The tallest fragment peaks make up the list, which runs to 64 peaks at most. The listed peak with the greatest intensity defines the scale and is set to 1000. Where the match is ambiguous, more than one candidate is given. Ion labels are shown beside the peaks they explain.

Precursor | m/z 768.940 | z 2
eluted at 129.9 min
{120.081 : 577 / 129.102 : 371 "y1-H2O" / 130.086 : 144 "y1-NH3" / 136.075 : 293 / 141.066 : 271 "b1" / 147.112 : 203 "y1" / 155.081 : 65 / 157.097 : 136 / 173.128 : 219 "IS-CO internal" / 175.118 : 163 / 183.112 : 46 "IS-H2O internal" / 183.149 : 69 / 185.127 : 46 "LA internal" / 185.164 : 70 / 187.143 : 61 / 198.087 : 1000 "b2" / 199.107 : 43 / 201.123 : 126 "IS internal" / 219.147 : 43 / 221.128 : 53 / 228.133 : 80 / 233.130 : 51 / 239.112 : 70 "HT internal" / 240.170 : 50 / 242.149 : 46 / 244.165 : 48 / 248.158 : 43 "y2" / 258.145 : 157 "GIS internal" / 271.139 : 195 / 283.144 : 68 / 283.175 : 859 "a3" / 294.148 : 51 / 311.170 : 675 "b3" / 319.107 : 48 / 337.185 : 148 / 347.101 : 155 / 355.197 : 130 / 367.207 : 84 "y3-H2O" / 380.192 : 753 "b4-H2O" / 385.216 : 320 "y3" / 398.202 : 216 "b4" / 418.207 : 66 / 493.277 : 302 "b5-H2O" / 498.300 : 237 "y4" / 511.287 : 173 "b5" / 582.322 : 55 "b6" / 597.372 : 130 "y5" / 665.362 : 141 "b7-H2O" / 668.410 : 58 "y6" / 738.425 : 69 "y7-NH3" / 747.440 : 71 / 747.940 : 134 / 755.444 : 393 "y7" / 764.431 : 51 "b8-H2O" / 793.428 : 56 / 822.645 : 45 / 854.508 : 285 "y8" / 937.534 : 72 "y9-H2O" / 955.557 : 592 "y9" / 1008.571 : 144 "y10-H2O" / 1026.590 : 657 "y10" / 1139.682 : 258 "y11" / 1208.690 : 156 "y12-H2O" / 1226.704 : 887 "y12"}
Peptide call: (+43.01)-PGISLATVSAVLHTK - secure
PTMs: carbamylation on the N-terminus
Intensity explained: 77%
Bond coverage: 14 of 14
Taxon: Homo sapiens

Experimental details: The biological material was derived from Homo sapiens. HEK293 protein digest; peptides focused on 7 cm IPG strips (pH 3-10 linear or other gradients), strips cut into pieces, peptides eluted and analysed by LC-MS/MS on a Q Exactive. Conditions of this sample: run type: fraction series; strain: HEK293; material: cells; dose: 1 mg peptide; fraction: 06. Enzymatic digestion was performed using trypsin. Spectra were acquired by HCD fragmentation.